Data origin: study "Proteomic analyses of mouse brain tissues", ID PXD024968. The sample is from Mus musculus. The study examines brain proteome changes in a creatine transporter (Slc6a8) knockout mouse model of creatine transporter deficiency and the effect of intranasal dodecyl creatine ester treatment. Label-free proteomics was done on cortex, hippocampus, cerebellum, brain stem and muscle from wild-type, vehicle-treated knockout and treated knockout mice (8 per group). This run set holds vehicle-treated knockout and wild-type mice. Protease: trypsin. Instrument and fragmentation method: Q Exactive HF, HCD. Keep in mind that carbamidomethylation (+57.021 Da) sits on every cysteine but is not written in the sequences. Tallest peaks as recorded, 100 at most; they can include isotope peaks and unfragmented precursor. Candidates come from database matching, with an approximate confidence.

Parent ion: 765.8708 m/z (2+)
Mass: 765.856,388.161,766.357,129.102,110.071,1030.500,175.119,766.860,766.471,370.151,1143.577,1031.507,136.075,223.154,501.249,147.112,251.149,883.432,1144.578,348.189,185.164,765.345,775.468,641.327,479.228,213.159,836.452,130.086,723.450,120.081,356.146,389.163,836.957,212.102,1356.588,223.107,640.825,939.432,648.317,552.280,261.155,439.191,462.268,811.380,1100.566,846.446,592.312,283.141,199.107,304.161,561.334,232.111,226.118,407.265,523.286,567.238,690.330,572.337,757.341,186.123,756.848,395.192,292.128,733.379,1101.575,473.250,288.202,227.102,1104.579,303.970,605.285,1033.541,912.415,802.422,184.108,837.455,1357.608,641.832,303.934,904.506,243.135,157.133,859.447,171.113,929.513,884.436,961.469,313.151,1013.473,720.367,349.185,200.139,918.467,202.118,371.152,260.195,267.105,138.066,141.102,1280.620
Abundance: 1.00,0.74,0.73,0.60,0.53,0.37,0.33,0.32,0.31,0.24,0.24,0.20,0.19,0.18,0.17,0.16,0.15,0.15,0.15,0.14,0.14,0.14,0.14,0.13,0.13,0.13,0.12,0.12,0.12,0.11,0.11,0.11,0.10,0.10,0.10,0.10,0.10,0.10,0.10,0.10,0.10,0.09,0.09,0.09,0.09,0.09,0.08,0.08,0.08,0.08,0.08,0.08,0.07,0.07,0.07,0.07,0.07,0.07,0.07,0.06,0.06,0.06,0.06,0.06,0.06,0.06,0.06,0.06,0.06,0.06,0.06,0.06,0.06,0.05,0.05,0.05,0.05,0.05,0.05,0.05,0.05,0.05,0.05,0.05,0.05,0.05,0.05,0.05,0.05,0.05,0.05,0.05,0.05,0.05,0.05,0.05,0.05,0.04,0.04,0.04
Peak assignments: 147.112 -> y1; 261.155 -> y2; 348.189 -> y3; 479.228 -> y4; 592.312 -> y5; 720.367 -> y6; 883.432 -> y7; 1030.500 -> y8; 1143.577 -> y9; 640.825 -> y10++; 388.161 -> b3; 501.249 -> b4; 648.317 -> b5; 811.380 -> b6; 939.432 -> b7; 129.102 -> y1-H2O; 130.086 -> y1-NH3; 1013.473 -> y8-NH3; 370.151 -> b3-H2O; 223.107 -> a2; 473.250 -> a4; 223.154 -> int HI-CO; 251.149 -> int HI; 292.128 -> int YQ; 552.280 -> int IFYQ; 110.071 -> Imm-H; 120.081 -> Imm-F; 136.075 -> Imm-Y; 371.152 -> b3-H2O M+1; 389.163 -> b3 M+1; 641.327 -> y10++ M+1; 641.832 -> y10++ M+2; 884.436 -> y7 M+1; 1031.507 -> y8 M+1; 1144.578 -> y9 M+1
Best candidate: SYHIFYQIMSNK
Chance of being right: 0.99
Also possible: none in contention
Precursor error: -4.3 ppm | Matched intensity: 46% | Backbone bonds with an ion: 10 of 11 | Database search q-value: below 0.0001 | Stretches of unproven order: S1-Y2